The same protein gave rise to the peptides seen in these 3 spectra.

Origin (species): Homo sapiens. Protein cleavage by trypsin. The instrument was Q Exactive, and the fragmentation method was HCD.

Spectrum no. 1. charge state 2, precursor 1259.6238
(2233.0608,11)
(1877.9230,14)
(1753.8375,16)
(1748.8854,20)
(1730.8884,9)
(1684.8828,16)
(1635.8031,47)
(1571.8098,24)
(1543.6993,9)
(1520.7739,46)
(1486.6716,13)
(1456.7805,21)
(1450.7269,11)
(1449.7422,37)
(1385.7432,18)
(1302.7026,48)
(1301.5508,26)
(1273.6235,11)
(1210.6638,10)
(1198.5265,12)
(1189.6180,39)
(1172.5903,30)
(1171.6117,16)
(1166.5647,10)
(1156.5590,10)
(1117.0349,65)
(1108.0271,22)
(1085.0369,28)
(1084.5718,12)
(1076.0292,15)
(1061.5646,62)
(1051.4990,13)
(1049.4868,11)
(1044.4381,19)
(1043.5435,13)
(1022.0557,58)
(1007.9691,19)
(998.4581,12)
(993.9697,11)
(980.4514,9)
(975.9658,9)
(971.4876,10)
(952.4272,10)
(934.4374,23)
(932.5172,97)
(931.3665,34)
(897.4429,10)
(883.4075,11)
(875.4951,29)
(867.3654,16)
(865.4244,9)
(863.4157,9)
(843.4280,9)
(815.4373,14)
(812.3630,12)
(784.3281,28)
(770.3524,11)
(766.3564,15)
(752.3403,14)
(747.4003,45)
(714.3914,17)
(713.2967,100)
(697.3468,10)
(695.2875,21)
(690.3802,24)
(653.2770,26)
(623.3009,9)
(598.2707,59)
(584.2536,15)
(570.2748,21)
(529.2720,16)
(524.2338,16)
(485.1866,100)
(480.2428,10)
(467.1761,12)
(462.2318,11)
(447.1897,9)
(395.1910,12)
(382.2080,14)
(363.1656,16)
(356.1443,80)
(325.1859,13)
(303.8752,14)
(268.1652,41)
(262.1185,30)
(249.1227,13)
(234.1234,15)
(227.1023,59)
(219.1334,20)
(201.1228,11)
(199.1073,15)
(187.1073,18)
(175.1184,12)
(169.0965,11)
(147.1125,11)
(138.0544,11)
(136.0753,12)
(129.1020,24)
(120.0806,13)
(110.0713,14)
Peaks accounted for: F immonium 120.0806; b2-H2O 169.0965; b2 187.1073; internal PE-CO 199.1073; y2-H2O 201.1228; y2 219.1334; internal PE 227.1023; internal NF-CO 234.1234; internal FT 249.1227; internal NF 262.1185; b3-H2O 268.1652; internal PIN 325.1859; internal PEE 356.1443; internal NFT 363.1656; internal GPIN 382.2080; internal LDAM(ox) 447.1897; y4-H2O 462.2318; y4 480.2428; internal PEEE 485.1866; internal PEEEL 598.2707; b6-H2O 623.3009; y6 690.3802; internal PEEELD 713.2967; y7 747.4003; b7-H2O 752.3403; b7 770.3524; b8-H2O 865.4244; y8 875.4951; y9 932.5172; b9-H2O 980.4514; b9 998.4581; y10-H2O 1043.5435; b10-H2O 1051.4990; y10 1061.5646; y20-CH4SO++ 1085.0369; y20-H2O++ 1108.0271; y20++ 1117.0349; y21++ 1166.5647; y11-H2O 1171.6117; y11-NH3 1172.5903; y11 1189.6180; b11-H2O 1198.5265; y12 1302.7026; y13-CH4SO 1385.7432; y13 1449.7422; y14-CH4SO 1456.7805; y14 1520.7739; y15-CH4SO 1571.8098; y15 1635.8031; y16-CH4SO 1684.8828; y16-H2O 1730.8884; y16 1748.8854; b16-H2O 1753.8375; y17 1877.9230; y20 2233.0608
Candidate: VSVPEEELDAM(ox)LQEGKGPINFTV, 99%

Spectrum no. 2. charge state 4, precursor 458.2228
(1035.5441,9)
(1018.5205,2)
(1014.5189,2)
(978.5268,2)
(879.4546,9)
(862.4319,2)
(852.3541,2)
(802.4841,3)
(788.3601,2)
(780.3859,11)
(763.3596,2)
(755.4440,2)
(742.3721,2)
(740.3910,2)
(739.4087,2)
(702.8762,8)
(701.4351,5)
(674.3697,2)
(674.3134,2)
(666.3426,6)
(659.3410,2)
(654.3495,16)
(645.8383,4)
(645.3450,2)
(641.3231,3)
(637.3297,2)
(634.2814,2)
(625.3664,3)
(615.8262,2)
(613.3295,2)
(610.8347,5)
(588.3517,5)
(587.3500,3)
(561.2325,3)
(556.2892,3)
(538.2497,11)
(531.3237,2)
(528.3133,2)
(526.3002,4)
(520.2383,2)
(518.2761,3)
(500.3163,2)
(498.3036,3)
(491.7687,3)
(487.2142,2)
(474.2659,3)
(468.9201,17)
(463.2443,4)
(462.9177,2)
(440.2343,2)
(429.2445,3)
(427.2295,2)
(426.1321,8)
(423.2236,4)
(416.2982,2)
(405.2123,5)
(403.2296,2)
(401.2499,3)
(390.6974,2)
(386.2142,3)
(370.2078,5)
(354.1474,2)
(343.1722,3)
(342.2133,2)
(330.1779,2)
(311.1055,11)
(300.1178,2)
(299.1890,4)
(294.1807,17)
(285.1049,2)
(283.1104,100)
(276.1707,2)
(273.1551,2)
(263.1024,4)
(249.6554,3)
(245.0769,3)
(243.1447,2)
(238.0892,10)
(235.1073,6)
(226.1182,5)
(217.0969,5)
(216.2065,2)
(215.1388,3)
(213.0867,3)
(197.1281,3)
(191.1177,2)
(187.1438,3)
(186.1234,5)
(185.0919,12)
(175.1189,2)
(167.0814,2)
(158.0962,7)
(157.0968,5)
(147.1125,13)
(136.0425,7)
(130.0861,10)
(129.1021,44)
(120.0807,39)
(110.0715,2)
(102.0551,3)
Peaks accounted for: E immonium 102.0551; F immonium 120.0807; y1-H2O 129.1021; y1-NH3 130.0861; a1 136.0425; y1 147.1125; internal GV 157.0968; internal PS-H2O 167.0814; internal PS 185.0919; internal GK 186.1234; internal DP 213.0867; internal FD-CO 235.1073; internal NK 243.1447; internal DE 245.0769; internal FD 263.1024; internal SGK 273.1551; y2-H2O 276.1707; a2 283.1104; y2 294.1807; internal DPS 300.1178; b2 311.1055; internal SGKG 330.1779; internal VNK 342.2133; internal PSGK 370.2078; y6++ 390.6974; y3-H2O 405.2123; y3 423.2236; b3 426.1321; internal PSGKG 427.2295; y7++ 440.2343; y13+++ 468.9201; internal NKDE 487.2142; y9++ 518.2761; y4-H2O 520.2383; internal PSGKGV 526.3002; y4 538.2497; y15+++ 556.2892; y11++ 610.8347; y12-H2O++ 645.3450; y12-NH3++ 645.8383; y12++ 654.3495; y5 666.3426; y13++ 702.8762; y6-NH3 763.3596; y6 780.3859; b8 852.3541; y7-NH3 862.4319; y7 879.4546; y8 978.5268; y9-NH3 1018.5205; y9 1035.5441
Candidate: M(diox)FDPSGKGVVNKDEFK, 85%

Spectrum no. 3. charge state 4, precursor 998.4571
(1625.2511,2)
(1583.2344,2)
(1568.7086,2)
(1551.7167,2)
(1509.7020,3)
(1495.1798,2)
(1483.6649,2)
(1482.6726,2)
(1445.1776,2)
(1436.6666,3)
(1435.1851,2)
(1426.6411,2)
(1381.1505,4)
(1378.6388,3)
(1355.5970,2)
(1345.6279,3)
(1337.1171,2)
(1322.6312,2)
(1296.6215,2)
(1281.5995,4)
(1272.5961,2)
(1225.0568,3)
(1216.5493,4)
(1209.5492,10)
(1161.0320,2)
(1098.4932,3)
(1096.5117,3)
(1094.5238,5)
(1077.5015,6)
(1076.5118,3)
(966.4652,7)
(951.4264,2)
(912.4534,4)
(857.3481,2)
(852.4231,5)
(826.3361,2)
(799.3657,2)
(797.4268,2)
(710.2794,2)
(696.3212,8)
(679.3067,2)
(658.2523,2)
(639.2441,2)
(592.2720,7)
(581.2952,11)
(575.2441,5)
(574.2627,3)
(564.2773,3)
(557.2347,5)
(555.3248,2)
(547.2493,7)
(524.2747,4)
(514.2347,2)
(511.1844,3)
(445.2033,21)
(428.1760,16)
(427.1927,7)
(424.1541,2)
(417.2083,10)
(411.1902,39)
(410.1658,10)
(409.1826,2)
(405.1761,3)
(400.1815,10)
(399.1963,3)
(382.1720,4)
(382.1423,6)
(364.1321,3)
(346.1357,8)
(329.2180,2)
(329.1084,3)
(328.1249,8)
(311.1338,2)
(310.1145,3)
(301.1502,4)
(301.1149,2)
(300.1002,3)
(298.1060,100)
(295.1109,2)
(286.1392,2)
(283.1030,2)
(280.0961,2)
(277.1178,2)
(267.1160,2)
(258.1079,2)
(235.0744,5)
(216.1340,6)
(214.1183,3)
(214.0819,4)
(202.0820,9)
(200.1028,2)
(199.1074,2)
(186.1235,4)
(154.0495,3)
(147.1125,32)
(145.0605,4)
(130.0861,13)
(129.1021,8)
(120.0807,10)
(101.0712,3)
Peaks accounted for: Q immonium 101.0712; F immonium 120.0807; y1-H2O 129.1021; y1-NH3 130.0861; b2 145.0605; y1 147.1125; internal NV-CO 186.1235; internal QA 200.1028; internal SN 202.0820; b3-H2O 214.0819; internal NV 214.1183; internal SM(ox) 235.0744; internal EQ 258.1079; internal M(ox)F-CO 267.1160; internal FE 277.1178; y2-H2O 280.0961; internal DGI 286.1392; internal M(ox)F 295.1109; y2 298.1060; internal SNV 301.1502; b4-H2O 328.1249; b4-NH3 329.1084; b4 346.1357; internal FSM(ox)-H2O 364.1321; internal FSM(ox) 382.1423; internal FEQ 405.1761; y3 411.1902; a5 417.2083; internal M(ox)FE 424.1541; b5-H2O 427.1927; b5-NH3 428.1760; b5 445.2033; internal SM(ox)FE 511.1844; internal DQNR 514.2347; y4 524.2747; a6 564.2773; b6-H2O 574.2627; b6-NH3 575.2441; y5 581.2952; b6 592.2720; b7 679.3067; y6 696.3212; b8 826.3361; y7 852.4231; y8 966.4652; y9-H2O 1076.5118; y9-NH3 1077.5015; y9 1094.5238; y18++ 1096.5117; y19++ 1161.0320; y10 1209.5492; y20-NH3++ 1216.5493; y20++ 1225.0568; y21-H2O++ 1272.5961; y21++ 1281.5995; y11 1322.6312; y22-NH3++ 1337.1171; y22++ 1345.6279; y23++ 1381.1505; y24-NH3++ 1436.6666; y24++ 1445.1776; y12 1482.6726; y12 M+1 1483.6649; y25++ 1509.7020; y26++ 1583.2344
Candidate: GSSNVFSM(ox)FEQAQIQEFKEAFSC(cam)IDQNRDGIIC(triox)K, 90%

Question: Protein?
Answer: Myosin regulatory light chain 2, atrial isoform (MYL7, Q01449).

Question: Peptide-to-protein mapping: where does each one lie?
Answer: GSSNVFSMFEQAQIQEFKEAFSCIDQNRDGIICK (21-54), VSVPEEELDAMLQEGKGPINFTV (67-89), MFDPSGKGVVNKDEFK (113-128).

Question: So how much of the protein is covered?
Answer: That is 73 of 175 residues, so 42%.